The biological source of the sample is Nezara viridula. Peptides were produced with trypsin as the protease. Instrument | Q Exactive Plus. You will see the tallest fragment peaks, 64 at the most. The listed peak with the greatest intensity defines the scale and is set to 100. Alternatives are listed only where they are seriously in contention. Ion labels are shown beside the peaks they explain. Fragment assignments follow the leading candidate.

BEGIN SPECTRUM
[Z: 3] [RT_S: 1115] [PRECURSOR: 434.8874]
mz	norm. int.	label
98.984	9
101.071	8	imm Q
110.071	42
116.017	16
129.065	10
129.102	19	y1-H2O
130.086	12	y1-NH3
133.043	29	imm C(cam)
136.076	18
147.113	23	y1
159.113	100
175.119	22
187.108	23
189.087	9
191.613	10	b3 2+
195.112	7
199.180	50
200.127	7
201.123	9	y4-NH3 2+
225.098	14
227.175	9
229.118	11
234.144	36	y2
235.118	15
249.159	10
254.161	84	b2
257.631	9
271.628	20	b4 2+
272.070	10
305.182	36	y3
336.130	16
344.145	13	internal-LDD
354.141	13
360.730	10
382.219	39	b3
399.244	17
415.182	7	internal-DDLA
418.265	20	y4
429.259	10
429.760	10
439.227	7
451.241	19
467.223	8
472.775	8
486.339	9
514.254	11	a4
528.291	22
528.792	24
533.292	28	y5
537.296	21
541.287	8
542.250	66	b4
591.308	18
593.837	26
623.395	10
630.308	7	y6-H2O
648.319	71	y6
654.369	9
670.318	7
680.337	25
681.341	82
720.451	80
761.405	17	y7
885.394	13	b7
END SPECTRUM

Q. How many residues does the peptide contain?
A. Residue count: 11.

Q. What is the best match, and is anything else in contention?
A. RPQC[+57.0215]LDDLASK [99%]

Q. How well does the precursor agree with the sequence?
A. The error is +0.4 ppm, given a calculated m/z of 434.8872.

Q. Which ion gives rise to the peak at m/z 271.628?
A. m/z 271.628 is assigned as b4 2+, that is, the first 4 residues (RPQC), charge 2+.